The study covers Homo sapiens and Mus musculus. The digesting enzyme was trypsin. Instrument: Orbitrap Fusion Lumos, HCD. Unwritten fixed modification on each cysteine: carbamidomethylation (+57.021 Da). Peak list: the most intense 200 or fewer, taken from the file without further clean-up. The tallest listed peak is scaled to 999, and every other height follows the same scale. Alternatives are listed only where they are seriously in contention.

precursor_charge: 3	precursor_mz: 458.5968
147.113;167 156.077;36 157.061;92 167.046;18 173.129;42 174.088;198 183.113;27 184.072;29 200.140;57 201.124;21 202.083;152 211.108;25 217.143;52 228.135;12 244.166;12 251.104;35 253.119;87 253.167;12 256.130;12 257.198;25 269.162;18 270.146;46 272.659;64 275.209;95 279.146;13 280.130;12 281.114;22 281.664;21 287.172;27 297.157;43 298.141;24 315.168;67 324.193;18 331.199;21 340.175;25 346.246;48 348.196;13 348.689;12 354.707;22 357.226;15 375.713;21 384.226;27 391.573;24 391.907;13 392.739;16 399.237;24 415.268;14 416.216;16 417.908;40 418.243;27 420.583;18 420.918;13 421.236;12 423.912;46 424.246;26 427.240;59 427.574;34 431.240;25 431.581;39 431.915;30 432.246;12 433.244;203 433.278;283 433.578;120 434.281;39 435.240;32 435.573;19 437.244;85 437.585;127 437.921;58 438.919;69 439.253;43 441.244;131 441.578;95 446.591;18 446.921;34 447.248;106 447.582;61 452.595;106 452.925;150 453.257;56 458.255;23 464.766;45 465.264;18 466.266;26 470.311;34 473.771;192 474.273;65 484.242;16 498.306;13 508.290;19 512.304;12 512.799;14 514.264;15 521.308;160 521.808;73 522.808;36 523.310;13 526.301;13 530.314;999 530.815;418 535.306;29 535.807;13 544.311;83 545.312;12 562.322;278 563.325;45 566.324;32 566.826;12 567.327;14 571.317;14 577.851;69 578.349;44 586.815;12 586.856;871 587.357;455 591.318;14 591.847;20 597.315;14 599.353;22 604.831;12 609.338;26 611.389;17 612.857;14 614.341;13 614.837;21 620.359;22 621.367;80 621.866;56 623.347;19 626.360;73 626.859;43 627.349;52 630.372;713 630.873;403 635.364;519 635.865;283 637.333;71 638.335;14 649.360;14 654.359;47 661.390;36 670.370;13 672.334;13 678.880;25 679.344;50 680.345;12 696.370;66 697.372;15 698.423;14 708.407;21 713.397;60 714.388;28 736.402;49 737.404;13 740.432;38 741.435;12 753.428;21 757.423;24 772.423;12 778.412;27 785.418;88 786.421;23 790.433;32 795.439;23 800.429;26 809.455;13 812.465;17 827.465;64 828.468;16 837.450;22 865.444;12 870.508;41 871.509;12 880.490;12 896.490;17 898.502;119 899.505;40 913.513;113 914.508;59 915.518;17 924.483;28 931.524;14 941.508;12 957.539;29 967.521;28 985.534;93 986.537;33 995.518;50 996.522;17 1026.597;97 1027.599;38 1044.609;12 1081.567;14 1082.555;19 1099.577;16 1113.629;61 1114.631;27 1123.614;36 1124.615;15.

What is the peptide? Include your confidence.
NSLLREVESAKK
Estimated confidence: secure

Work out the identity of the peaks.
530.314 = y9^2+, 586.856 = y10^2+, 630.372 = y11^2+, 587.357 = y10^2+ 13C, 530.815 = y9^2+ 13C, 630.873 = y11^2+ 13C, 433.278 = y4, 562.322 = y5, 174.088 = a2, 473.771 = y8^2+, 147.113 = y1, 521.308 = y9-H2O^2+, 202.083 = b2, 452.925 = parent-NH3^3+, 913.513 = a8, 452.595 = parent-H2O^3+, 275.209 = y2, 544.311 = y5-H2O, 621.367 = y11-H2O^2+, 521.808 = y9-H2O^2+ 13C, 577.851 = y10-H2O^2+, 315.168 = b3, 696.370 = b6-NH3, 474.273 = y8^2+ 13C, 272.659 = y5-H2O^2+, 713.397 = b6, 200.140 = int. AK, 621.866 = y11-H2O^2+ 13C, 453.257 = parent-NH3^3+ 13C, 217.143 = y4^2+, 346.246 = y3, 563.325 = y5 13C, 464.766 = y8-H2O^2+, 578.349 = y10-H2O^2+ 13C, 297.157 = b3-H2O, 173.129 = int. SL-CO, 434.281 = y4 13C, 661.390 = y6, 470.311 = int. SLLR, 790.433 = y7, 184.072 = b2-H2O, 924.483 = b8-NH3, 287.172 = a3, 183.113 = int. SL-H2O, 257.198 = y2-H2O, 391.573 = y10^3+, 298.141 = b3-NH3, 399.237 = int. LRE, 795.439 = b7-NH3, 331.199 = y6^2+, 281.664 = y5^2+, 201.124 = int. SL, 1082.555 = b10-NH3, 420.583 = y11^3+, 465.264 = y8-H2O^2+ 13C, 812.465 = b7, 416.216 = int. ESAK, 1099.577 = b10, 697.372 = b6-NH3 13C, 514.264 = int. REVE, 415.268 = y4-H2O, 1081.567 = b10-H2O, 614.341 = b11^2+, 498.306 = int. LREV, 348.196 = b6-H2O^2+, 420.918 = y11^3+ 13C, 391.907 = y10^3+ 13C, 941.508 = b8, 348.689 = b6-NH3^2+, 772.423 = y7-H2O, 545.312 = y5-H2O 13C